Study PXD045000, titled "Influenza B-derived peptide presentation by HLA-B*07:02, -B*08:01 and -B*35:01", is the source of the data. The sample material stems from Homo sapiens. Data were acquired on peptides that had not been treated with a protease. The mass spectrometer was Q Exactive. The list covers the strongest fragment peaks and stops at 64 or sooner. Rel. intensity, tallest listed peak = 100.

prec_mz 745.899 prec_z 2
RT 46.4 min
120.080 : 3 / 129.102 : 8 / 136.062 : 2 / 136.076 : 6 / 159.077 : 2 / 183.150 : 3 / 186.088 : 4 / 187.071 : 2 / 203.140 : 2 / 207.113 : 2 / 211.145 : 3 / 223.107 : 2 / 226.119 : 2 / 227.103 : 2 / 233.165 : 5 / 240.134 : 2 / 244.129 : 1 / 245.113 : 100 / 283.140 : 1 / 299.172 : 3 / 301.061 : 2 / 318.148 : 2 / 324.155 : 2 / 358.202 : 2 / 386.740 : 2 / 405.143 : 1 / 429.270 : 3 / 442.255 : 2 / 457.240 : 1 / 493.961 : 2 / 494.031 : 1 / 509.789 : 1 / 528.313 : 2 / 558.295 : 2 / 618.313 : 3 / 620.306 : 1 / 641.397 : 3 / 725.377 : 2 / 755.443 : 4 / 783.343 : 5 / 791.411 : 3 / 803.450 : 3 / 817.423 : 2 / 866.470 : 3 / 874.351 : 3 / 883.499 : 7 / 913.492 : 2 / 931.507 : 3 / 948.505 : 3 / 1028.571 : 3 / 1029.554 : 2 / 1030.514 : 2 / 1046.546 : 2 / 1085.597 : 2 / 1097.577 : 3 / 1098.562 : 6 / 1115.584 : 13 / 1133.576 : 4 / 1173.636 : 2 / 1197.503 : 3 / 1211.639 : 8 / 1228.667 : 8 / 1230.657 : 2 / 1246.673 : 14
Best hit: ANLKTLNQYSIPE
Confidence: almost certain, 99%
Modifications: none
Species: Homo sapiens
Fragment annotation:
120.080 : 3 <unknown> / 129.102 : 8 <unknown> / 136.062 : 2 <unknown> / 136.076 : 6 <imm(Y)> / 159.077 : 2 <unknown> / 183.150 : 3 <IP-CO internal> / 186.088 : 4 <b2> / 187.071 : 2 <unknown> / 203.140 : 2 <unknown> / 207.113 : 2 <unknown> / 211.145 : 3 <IP internal> / 223.107 : 2 <unknown> / 226.119 : 2 <unknown> / 227.103 : 2 <y2-H2O> / 233.165 : 5 <unknown> / 240.134 : 2 <unknown> / 244.129 : 1 <unknown> / 245.113 : 100 <y2> / 283.140 : 1 <unknown> / 299.172 : 3 <b3> / 301.061 : 2 <unknown> / 318.148 : 2 <unknown> / 324.155 : 2 <unknown> / 358.202 : 2 <y3> / 386.740 : 2 <unknown> / 405.143 : 1 <unknown> / 429.270 : 3 <unknown> / 442.255 : 2 <b8 2+> / 457.240 : 1 <TLNQ internal> / 493.961 : 2 <unknown> / 494.031 : 1 <unknown> / 509.789 : 1 <unknown> / 528.313 : 2 <b5> / 558.295 : 2 <b10-H2O 2+> / 618.313 : 3 <unknown> / 620.306 : 1 <unknown> / 641.397 : 3 <b6> / 725.377 : 2 <unknown> / 755.443 : 4 <b7> / 783.343 : 5 <unknown> / 791.411 : 3 <unknown> / 803.450 : 3 <unknown> / 817.423 : 2 <unknown> / 866.470 : 3 <b8-NH3> / 874.351 : 3 <unknown> / 883.499 : 7 <b8> / 913.492 : 2 <unknown> / 931.507 : 3 <unknown> / 948.505 : 3 <unknown> / 1028.571 : 3 <b9-H2O> / 1029.554 : 2 <b9-NH3> / 1030.514 : 2 <unknown> / 1046.546 : 2 <b9> / 1085.597 : 2 <unknown> / 1097.577 : 3 <unknown> / 1098.562 : 6 <unknown> / 1115.584 : 13 <b10-H2O> / 1133.576 : 4 <b10> / 1173.636 : 2 <unknown> / 1197.503 : 3 <unknown> / 1211.639 : 8 <unknown> / 1228.667 : 8 <b11-H2O> / 1230.657 : 2 <unknown> / 1246.673 : 14 <b11>